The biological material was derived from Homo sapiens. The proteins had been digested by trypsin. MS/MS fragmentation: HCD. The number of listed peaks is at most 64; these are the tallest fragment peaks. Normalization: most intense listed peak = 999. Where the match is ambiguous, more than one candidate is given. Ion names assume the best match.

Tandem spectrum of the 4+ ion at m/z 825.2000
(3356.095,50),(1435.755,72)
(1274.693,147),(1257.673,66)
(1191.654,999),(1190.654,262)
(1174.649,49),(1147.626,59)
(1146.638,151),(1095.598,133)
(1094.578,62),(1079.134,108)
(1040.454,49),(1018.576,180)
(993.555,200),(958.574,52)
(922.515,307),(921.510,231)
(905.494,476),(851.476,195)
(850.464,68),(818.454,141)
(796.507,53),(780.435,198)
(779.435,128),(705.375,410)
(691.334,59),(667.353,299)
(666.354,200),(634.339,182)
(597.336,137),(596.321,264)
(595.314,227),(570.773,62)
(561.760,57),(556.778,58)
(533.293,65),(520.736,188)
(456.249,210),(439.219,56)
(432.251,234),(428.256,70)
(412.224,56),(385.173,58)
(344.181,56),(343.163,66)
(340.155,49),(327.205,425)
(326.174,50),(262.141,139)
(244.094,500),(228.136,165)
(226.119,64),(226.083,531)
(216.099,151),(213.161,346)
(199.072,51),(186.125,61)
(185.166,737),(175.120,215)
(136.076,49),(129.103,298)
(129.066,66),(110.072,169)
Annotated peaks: 262.141 = y2, 432.251 = y4, 595.314 = y5, 666.354 = y6, 779.435 = y7, 850.464 = y8, 921.510 = y9, 1190.654 = y12, 129.103 = y1-18, 412.224 = b4-17, 818.454 = b16-17^2, 136.076 = imm Y
Sequences that fit:
#1 QATKDAGQISGLNVLRVINEPTAAALAYGLDK, probability 0.90
Formula: C144H241N41O47
Precursor error: -0.6 ppm
Protein match: Stress-70 protein, mitochondrial (HSPA9, P38646)
Position in protein: 203-234
Residues the ladder does not order: Q1-E20, P21-A23, G29-L30, D31-K32